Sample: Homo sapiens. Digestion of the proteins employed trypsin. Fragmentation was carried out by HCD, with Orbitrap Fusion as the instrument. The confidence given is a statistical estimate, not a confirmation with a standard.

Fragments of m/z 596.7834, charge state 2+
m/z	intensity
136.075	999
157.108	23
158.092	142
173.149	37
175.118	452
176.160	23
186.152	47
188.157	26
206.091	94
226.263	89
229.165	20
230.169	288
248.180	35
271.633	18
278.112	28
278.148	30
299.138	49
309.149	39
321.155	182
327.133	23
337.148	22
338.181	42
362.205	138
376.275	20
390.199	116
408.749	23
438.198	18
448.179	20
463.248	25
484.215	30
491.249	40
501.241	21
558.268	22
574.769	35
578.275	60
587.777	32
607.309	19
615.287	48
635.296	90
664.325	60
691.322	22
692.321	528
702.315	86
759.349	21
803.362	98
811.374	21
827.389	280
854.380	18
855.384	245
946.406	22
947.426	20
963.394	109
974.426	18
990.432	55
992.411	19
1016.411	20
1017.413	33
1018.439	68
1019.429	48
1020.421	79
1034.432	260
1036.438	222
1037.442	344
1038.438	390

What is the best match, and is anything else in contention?
(+229.16)-C(+57.02)TSGGYYR, probability 0.99

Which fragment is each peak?
175.118: y1, 338.181: y2, 501.241: y3, 558.268: y4, 615.287: y5, 702.315: y6, 803.362: y7, 390.199: b1, 491.249: b2, 578.275: b3, 635.296: b4, 692.321: b5, 855.384: b6, 1018.439: b7, 157.108: y1-H2O, 158.092: y1-NH3, 321.155: y2-NH3, 484.215: y3-NH3, 362.205: a1, 463.248: a2, 664.325: a5, 827.389: a6, 587.777: precursor-H2O++, 278.112: int. GGY, 299.138: int. YY-CO, 327.133: int. YY, 136.075: immonium Y, 230.169: intact tag

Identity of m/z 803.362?
The peak at m/z 803.362 is y7: the last 7 residues (TSGGYYR), charge 1+.

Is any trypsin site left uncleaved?
None present.